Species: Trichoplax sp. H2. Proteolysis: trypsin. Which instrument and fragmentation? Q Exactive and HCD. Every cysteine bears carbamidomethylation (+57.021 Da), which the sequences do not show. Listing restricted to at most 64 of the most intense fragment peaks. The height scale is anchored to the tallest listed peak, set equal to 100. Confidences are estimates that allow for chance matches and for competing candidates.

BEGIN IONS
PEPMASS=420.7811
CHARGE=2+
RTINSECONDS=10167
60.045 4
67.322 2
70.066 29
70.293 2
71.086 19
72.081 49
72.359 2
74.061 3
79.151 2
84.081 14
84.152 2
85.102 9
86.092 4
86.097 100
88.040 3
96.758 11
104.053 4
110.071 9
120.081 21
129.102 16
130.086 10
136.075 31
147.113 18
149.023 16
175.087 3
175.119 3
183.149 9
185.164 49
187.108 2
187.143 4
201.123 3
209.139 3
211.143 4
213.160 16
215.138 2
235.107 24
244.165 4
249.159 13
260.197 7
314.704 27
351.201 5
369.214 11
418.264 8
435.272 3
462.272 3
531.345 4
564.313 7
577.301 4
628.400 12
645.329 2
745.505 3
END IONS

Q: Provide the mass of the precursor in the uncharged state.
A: The expression (m/z − 1.00728) × 2 evaluates to 839.548 Da.

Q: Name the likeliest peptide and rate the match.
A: VLPLSALK
Match probability: 0.98

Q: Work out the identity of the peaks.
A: imm. S at 60.045, imm. P at 70.066, imm. V at 72.081, imm. K-NH3 at 84.081, imm. L/I at 86.097, y1-H2O at 129.102, y1-NH3 at 130.086, y1 at 147.113, internal LP-CO at 183.149, a2 at 185.164, y4-NH3++ at 201.123, internal LP at 211.143, b2 at 213.160, y2 at 260.197, y6++ at 314.704, internal PLSA at 369.214, y4 at 418.264, y5 at 531.345, y6 at 628.400